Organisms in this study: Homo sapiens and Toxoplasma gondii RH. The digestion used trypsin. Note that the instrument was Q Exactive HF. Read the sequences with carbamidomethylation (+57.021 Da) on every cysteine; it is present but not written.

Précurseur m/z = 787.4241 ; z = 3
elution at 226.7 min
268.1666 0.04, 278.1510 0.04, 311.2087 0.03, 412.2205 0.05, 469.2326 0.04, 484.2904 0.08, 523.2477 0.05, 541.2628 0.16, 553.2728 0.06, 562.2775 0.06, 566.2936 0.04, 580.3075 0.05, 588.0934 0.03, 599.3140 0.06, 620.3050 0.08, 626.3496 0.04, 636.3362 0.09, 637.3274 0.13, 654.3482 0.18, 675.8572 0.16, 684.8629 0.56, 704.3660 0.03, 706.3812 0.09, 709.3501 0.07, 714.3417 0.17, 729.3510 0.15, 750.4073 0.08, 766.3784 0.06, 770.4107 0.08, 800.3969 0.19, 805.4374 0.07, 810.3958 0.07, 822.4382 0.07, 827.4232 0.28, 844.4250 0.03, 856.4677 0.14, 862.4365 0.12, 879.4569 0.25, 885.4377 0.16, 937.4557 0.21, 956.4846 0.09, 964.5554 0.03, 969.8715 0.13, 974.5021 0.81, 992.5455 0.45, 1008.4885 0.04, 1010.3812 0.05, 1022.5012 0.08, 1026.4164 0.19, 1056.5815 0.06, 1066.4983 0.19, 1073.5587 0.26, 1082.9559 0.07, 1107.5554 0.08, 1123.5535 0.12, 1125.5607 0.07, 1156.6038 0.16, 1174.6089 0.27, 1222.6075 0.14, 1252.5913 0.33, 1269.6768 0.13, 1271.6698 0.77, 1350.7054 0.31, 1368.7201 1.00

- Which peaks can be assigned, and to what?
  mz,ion
484.2904,y4
599.3140,y5 +D
714.3417,y6 +D
827.4232,y7 +L
974.5021,y8 +F
1073.5587,y9 +V
1174.6089,y10 +T
1271.6698,y11 +P
636.3362,y11++
1368.7201,y12 +P
684.8629,y12++
268.1666,b3 +LGP
637.3274,b7
750.4073,b8 +L
879.4569,b9 +E
992.5455,b10 +L
1107.5554,b21++
810.3958,y7-NH3
956.4846,y8-H2O
1156.6038,y10-H2O
1350.7054,y12-H2O
675.8572,y12-H2O++
620.3050,b7-NH3
862.4365,b9-NH3
1269.6768,b13-H2O
412.2205,int PSNL
541.2628,int PSNLE
580.3075,int PAPSNL
654.3482,int PSNLEL

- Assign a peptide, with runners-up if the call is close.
  LGPAPSNLELPPTVFLDDHTVK (99%)

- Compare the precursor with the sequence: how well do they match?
  Against the calculated m/z of 787.4214, the error is +3.4 ppm.

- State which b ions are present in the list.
  b3, b7, b8, b9, b10 and b21.

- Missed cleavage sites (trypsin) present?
  None were missed.

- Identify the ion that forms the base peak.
  The peak at m/z 1368.7201 comes from y12, that is, the last 12 residues (PPTVFLDDHTVK), charge 1+.